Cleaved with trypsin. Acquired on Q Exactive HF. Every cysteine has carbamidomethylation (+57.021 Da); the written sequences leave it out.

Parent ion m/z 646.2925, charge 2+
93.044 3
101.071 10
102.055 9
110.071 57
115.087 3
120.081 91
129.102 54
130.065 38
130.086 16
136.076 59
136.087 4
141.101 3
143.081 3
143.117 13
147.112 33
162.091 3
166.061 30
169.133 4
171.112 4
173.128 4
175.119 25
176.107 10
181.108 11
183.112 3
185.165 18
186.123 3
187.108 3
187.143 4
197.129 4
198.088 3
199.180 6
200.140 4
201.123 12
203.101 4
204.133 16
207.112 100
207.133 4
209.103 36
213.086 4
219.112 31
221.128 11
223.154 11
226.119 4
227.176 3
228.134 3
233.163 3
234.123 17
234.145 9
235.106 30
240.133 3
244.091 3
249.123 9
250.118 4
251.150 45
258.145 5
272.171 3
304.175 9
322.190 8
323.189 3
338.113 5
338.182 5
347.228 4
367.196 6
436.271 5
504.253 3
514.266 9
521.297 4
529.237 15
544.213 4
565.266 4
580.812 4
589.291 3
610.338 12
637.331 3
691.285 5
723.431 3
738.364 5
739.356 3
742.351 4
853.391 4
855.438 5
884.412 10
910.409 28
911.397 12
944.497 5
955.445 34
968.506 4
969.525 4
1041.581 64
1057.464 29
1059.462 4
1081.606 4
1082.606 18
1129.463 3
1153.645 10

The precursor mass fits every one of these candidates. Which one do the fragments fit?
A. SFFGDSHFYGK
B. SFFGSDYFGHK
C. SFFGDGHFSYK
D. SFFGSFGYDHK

A fits best. Count the b and y ions that match: 10 for A, 6 for B, 7 for C and 6 for D.

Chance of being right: 0.99
Explained peaks:
207.112  a2
120.081  imm. F
136.076  imm. Y
110.071  imm. H
129.102  y1-H2O
147.112  y1
235.106  b2
1057.464  y9
910.409  y8
130.086  y1-NH3
204.133  y2
529.237  y9^2+
514.266  y4
367.196  y3
738.364  y6
853.391  y7
186.123  y2-H2O
187.108  y2-NH3